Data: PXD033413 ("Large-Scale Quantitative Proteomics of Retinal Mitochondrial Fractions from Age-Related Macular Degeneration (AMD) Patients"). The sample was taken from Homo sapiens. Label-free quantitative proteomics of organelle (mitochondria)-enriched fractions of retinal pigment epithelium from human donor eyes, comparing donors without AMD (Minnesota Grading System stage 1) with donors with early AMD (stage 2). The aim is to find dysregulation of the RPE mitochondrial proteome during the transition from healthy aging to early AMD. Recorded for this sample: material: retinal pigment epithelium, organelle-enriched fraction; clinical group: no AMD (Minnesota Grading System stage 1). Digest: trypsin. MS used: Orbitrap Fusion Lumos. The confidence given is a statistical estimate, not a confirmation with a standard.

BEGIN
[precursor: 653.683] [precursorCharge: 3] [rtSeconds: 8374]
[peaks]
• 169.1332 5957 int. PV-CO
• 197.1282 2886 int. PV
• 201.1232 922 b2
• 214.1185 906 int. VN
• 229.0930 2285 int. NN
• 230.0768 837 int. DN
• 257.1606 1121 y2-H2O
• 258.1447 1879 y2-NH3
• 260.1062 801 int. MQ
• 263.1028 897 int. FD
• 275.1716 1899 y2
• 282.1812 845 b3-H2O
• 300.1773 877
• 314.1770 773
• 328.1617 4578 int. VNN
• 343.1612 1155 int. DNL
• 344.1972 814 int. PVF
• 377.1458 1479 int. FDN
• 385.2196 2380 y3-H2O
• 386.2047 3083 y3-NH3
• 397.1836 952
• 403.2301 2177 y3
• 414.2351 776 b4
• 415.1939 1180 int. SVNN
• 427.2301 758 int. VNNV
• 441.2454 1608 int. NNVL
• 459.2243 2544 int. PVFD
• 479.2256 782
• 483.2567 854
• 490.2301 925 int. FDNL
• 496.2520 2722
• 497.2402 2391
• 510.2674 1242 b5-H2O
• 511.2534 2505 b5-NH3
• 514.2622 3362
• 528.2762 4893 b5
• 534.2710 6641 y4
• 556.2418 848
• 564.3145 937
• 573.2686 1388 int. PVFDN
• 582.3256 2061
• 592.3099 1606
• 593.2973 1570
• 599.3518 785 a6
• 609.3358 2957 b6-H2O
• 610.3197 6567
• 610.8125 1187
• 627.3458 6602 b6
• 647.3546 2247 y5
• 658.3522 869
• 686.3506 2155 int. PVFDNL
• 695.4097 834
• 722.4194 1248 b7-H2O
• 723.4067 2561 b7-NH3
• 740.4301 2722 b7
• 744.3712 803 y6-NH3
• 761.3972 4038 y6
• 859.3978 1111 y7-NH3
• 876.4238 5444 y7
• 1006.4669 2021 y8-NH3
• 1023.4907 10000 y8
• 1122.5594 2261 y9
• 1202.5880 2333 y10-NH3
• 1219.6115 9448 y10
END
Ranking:
- ISVNNVLPVFDNLMQQK	very high
Theoretical neutral mass: 1958.0295 Da
Cleavages seen: 13 of 16
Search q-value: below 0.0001
Protein: Cathepsin D (CTSD, P07339)
Protein positions: 206-222
Organism: Homo sapiens